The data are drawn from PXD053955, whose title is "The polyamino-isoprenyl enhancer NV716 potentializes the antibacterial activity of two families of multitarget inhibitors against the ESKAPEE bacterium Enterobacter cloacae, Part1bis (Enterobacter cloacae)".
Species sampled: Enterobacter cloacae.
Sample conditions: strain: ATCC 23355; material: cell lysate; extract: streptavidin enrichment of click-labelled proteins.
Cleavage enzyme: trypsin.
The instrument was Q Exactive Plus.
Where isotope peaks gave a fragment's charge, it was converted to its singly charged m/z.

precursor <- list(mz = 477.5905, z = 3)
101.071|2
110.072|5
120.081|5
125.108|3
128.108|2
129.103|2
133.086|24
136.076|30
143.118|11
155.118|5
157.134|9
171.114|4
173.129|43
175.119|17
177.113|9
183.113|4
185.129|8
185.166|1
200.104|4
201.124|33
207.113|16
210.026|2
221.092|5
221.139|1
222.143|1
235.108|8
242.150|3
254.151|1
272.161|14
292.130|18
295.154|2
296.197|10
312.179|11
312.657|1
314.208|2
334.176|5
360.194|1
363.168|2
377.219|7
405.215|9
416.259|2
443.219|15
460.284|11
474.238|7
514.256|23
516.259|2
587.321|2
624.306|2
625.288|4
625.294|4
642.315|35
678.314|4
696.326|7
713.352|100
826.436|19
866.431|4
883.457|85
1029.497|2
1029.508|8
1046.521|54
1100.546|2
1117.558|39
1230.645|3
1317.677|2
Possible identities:
1) LSIAYGIAQAMHR 99%
Chemical formula: C63H103N19O17S
Calculated monoisotopic mass: 1429.7500 Da
Precursor error: -0.2 ppm
Measured neutral mass: 1429.750 Da
Assigned peaks:
713.35: y6
883.46: y8
1046.52: y9
173.13: a2
1117.56: y10
642.32: y5
201.12: b2
136.08: imm. Y
514.26: y4
826.44: y7
292.13: internal AYG
175.12: y1
207.11: internal AY-CO
443.22: y3
272.16: internal SIA
312.18: y2
143.12: internal GI-CO
296.20: b3-H2O
405.22: internal IAYG
157.13: internal IA-CO
185.13: internal IA
235.11: internal AY
696.33: y6-NH3
334.18: internal YGI
221.09: internal YG
110.07: imm. H
200.10: internal AQ
866.43: y8-NH3
625.29: y5-NH3
183.11: b2-H2O
171.11: internal GI
1230.65: y11
242.15: internal GIA
1317.68: y12
101.07: imm. Q
587.32: b6-H2O
295.15: y2-NH3
314.21: b3
1029.50: y9-NH3
254.15: internal SIA-H2O